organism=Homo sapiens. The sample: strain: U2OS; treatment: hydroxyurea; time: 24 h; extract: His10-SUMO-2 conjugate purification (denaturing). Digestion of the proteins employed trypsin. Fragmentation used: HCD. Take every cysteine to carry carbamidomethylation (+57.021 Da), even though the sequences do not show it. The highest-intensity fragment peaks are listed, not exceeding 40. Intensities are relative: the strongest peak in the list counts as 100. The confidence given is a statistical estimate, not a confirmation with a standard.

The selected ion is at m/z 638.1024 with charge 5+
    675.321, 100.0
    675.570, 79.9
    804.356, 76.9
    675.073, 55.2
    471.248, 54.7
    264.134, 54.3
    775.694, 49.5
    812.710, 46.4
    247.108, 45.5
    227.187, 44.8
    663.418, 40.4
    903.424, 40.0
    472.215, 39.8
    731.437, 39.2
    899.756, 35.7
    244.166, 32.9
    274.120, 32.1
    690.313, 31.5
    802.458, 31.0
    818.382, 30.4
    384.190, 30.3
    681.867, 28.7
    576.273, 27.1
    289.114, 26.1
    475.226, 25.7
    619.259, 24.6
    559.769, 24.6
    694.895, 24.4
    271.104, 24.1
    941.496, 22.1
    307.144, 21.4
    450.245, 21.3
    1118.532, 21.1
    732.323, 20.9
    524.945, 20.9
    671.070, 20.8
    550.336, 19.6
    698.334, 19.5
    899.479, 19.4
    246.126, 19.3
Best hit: QYPTPFQLQCHIESTHTPHEFSTICK (confidence 60%) or anything else (confidence 40%)
Annotation:
mz,ion
264.13,a2
775.69,y19 3+
472.22,b4-H2O
899.76,y22 3+
274.12,b2-H2O
818.38,y20 3+
559.77,y9 2+
307.14,y2
1118.53,y9